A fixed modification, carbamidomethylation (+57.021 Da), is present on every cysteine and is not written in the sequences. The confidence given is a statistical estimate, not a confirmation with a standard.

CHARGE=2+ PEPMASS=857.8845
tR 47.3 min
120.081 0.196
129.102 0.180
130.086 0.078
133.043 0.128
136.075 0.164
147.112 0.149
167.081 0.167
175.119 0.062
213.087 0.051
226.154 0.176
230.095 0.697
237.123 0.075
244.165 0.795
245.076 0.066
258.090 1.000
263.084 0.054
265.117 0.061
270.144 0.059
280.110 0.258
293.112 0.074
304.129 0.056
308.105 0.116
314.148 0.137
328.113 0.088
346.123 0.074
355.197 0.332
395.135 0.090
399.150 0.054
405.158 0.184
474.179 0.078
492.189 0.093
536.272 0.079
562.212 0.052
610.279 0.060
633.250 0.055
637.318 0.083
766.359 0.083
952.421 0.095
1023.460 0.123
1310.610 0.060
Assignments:
  147.112 y1
  244.165 y2
  536.272 y4
  637.318 y5
  766.359 y6
  952.421 y8
  1023.460 y9
  1310.610 y12
  258.090 b2
  405.158 b3
  492.189 b4
  129.102 y1-H2O
  130.086 y1-NH3
  226.154 y2-H2O
  355.197 y3-H2O
  474.179 b4-H2O
  230.095 a2
  237.123 int(TY-CO)
  245.076 int(DE)
  265.117 int(TY)
  280.110 int(CF-CO)
  293.112 int(YE)
  308.105 int(CF)
  328.113 int(DET-H2O)
  346.123 int(DET)
  395.135 int(CFS)
  120.081 imm(F)
  133.043 imm(C(cam))
  136.075 imm(Y)
Suggested sequence: PCFSSLAADETYEPK - 0.99
Mods: only the fixed ones | Elemental formula: C75H111N17O27S | Calculated monoisotopic mass: 1713.7556 Da | Bond coverage: 10 of 14 | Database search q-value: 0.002 | Protein: Albumin (ALB, A0A6I9IHM8) | Precursor neutral mass: 1713.754 Da

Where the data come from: The sample under study is from Vicugna pacos. The sample: material: follicular fluid; time: preovulatory (7-9 mm follicles). Proteolysis: trypsin. For these measurements the instrument was Q Exactive and fragmentation was done by HCD.